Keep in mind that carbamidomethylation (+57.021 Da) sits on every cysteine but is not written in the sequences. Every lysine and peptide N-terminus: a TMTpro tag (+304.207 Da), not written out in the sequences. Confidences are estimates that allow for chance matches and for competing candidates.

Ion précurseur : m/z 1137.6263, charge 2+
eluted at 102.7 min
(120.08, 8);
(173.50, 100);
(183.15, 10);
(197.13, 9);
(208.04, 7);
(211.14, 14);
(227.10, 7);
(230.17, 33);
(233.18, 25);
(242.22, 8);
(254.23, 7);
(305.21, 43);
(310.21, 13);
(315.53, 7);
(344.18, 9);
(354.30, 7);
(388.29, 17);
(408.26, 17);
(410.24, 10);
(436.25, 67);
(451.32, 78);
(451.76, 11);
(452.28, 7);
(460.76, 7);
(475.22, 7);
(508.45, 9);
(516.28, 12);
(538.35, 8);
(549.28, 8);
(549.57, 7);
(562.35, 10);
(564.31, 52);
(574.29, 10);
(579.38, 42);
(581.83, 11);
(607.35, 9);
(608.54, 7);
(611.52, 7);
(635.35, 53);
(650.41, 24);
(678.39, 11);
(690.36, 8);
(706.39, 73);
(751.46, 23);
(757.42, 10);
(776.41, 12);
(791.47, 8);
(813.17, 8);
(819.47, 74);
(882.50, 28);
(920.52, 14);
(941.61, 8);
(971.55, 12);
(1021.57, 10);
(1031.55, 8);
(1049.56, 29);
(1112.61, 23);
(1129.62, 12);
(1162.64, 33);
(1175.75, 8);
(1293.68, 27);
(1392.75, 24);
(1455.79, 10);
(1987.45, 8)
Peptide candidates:
  MQAAITELMVMTAQK, almost certain, 99%
Molecular formula: C86[13C]14H174N20[15N]4O28S3; Error: -2.7 ppm; Bond coverage: 14 of 14; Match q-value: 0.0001; Protein: Early endosome antigen 1 (Eea1, A0A8I6AIN6); Species: Rattus norvegicus; Measured neutral mass: 2273.238 Da
Interpreted peaks:
ion	m/z
y1	451.32
y2	579.38
y3	650.41
y4	751.46
y5	882.50
y7	1112.61
y10	1455.79
b1	436.25
b2	564.31
b3	635.35
b4	706.39
b5	819.47
b6	920.52
b7	1049.56
b8	1162.64
b9	1293.68
b10	1392.75
y2-NH3	562.35
b7-H2O	1031.55
a1	408.26
a3	607.35
a4	678.39
a5	791.47
a7	1021.57
ITE internal	344.18
TELM internal	475.22
cleaved tag	305.21

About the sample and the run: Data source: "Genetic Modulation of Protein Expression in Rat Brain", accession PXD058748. Organism: Rattus norvegicus. Peptides were generated by digestion with trypsin. These are HCD spectra acquired on Orbitrap Fusion.